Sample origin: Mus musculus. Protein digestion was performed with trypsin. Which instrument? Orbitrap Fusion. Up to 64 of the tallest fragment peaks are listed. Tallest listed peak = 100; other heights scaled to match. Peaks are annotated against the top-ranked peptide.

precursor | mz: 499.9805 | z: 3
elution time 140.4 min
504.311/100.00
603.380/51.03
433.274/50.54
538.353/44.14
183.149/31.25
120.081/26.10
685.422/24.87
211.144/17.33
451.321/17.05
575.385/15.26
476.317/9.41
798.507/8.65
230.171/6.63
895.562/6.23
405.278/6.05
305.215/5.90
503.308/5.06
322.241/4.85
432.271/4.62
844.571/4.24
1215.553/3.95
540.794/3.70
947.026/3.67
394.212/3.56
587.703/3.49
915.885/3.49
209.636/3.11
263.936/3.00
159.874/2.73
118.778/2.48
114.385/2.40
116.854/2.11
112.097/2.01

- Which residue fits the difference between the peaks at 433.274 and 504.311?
  A difference of 71.037 is observed; it matches alanine (A), residue mass 71.037.

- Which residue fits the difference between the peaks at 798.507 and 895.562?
  Between the peaks lies a gap of 97.055, matching proline (P), for which the residue mass is 97.053.

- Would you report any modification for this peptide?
  Yes. Present: a TMTpro tag on the N-terminus and a TMTpro tag on K8.

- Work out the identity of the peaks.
  * 120.08 = immonium F
* 183.15 = internal-PL-CO
* 211.14 = internal-PL
* 305.22 = cleaved tag
* 405.28 = a1
* 433.27 = b1
* 451.32 = y1
* 476.32 = a2
* 504.31 = b2
* 538.35 = y2
* 575.39 = a3
* 603.38 = b3
* 685.42 = y3
* 798.51 = y4
* 895.56 = y5

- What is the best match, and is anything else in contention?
  (tmtpro)-QAVPLFSK(tmtpro) (99%)

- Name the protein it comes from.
  Apoptosis inhibitor 5 (Api5, O35841), residues 244 to 251.

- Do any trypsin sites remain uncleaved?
  Missed sites: 0.

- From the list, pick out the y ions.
  y1, y2, y3, y4 and y5.